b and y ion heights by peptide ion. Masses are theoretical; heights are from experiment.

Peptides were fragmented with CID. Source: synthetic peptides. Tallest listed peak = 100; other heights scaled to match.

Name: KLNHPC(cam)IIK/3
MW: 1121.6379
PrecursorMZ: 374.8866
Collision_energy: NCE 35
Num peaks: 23
147.11 4 y1
187.14 1 y3^2
242.19 1 b2
247.15 4 b4^2
260.20 2 y2
267.16 1 y4^2
295.67 1 b5^2
315.69 100 y5^2
356.23 35 b3
373.28 1 y3
375.69 1 b6^2
432.23 6 b7^2
441.24 7 y7^2
488.77 12 b8^2
493.29 17 b4
497.78 16 y8^2
533.31 14 y4
590.34 1 b5
630.36 11 y5
750.37 1 b6
767.42 1 y6
863.46 1 b7
976.54 1 b8

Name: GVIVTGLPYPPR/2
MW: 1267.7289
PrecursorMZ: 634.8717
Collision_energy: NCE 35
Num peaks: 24
175.12 1 y1
270.18 10 b3
272.17 1 y2
369.22 44 y3
369.25 44 b4
400.23 1 y7^2
450.75 1 y8^2
470.30 19 b5
500.28 5 y9^2
527.32 15 b6
532.29 3 y4
556.83 13 y10^2
606.36 1 y11^2
629.34 100 y5
640.40 6 b7
737.46 2 b8
742.42 15 y6
799.45 46 y7
900.49 72 y8
900.52 72 b9
997.57 1 b10
999.56 16 y9
1094.62 1 b11
1112.65 1 y10

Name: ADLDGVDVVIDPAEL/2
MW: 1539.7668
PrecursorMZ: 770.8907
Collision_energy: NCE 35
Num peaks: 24
261.14 1 y2
300.16 1 b3
332.18 1 y3
415.18 2 b4
429.23 11 y4
472.20 2 b5
544.26 39 y5
571.27 23 b6
657.35 24 y6
686.30 6 b7
756.41 100 y7
785.37 62 b8
855.48 3 y8
884.44 21 b9
970.51 26 y9
997.52 48 b10
1069.58 1 y10
1112.55 12 b11
1126.60 2 y11
1209.60 1 b12
1241.63 4 y12
1280.64 6 b13
1354.71 1 y13
1409.68 3 b14

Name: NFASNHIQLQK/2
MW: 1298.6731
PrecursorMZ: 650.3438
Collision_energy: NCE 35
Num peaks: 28
262.12 26 b2
275.17 9 y2
315.20 7 y5^2
333.16 23 b3
336.15 7 b6^2
383.73 6 y6^2
388.26 28 y3
420.19 4 b4
440.75 5 y7^2
456.72 3 b8^2
484.27 16 y8^2
513.26 7 b9^2
516.31 41 y4
519.79 100 y9^2
534.23 5 b5
577.29 6 b10^2
593.32 27 y10^2
629.40 38 y5
671.29 19 b6
766.46 35 y6
784.37 41 b7
880.50 30 y7
912.43 42 b8
967.53 82 y8
1025.52 37 b9
1038.57 67 y9
1153.57 39 b10
1185.64 1 y10

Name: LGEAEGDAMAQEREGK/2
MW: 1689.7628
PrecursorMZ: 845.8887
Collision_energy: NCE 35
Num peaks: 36
300.16 4 b3
333.18 2 y3
371.19 5 b4
489.28 18 y4
500.24 7 b5
510.25 7 y9^2
557.26 5 b6
567.76 1 y10^2
596.27 10 y11^2
618.32 23 y5
660.80 10 y12^2
672.28 23 b7
679.80 1 b13^2
696.31 40 y13^2
743.32 7 b8
744.33 4 b14^2
746.38 26 y6
760.84 18 y14^2
772.84 6 b15^2
789.35 25 y15^2
817.42 55 y7
874.36 8 b9
945.40 6 b10
948.46 37 y8
1019.49 100 y9
1073.46 6 b11
1134.52 16 y10
1191.54 71 y11
1202.50 7 b12
1320.58 18 y12
1358.60 8 b13
1391.62 6 y13
1487.64 17 b14
1520.66 1 y14
1544.66 4 b15
1577.69 1 y15